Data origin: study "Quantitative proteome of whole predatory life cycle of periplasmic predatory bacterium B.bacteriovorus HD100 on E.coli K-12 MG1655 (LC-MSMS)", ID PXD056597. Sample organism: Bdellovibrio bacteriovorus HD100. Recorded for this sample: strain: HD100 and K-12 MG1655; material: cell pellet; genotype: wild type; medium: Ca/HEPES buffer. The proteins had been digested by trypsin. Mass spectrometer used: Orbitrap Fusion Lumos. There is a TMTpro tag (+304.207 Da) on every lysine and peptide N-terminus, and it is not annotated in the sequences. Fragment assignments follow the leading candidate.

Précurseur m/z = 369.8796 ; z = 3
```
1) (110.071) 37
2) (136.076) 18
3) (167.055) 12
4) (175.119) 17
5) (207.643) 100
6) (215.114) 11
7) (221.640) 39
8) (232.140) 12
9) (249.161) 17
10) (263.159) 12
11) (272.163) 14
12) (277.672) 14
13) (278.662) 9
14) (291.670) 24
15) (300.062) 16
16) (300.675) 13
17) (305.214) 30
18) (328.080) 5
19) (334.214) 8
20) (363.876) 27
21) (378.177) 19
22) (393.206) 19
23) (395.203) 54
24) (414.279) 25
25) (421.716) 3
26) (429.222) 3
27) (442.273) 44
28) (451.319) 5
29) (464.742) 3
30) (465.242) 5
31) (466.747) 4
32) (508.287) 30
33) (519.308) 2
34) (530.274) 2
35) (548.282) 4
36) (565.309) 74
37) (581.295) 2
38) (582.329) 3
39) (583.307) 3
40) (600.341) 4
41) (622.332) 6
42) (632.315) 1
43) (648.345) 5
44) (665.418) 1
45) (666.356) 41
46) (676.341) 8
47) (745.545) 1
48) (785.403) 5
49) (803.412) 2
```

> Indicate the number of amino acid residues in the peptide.
Number of residues: 7.

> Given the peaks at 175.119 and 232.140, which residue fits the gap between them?
Here the gap is 57.021, a match for glycine (G) with its residue mass of 57.021.

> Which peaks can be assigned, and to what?
175.119,y1 +R
232.140,y2 +G
395.203,y3 +Y
508.287,y4 +L
565.309,y5 +G
666.356,y6 +T
442.273,b1 +H
221.640,b1 2+
272.163,b2 2+ +T
600.341,b3 +G
300.675,b3 2+
215.114,y2-NH3
378.177,y3-NH3
548.282,y5-NH3
648.345,y6-H2O
263.159,b2-H2O 2+
582.329,b3-H2O
291.670,b3-H2O 2+
414.279,a1
363.876,precursor-H2O 3+
110.071,immonium H
136.076,immonium Y
305.214,intact tag

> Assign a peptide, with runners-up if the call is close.
HTGLYGR
ID confidence: 99%

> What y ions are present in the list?
y1, y2, y3, y4, y5 and y6.

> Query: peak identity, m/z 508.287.
m/z 508.287 is y4: the last 4 residues (LYGR), charge 1+.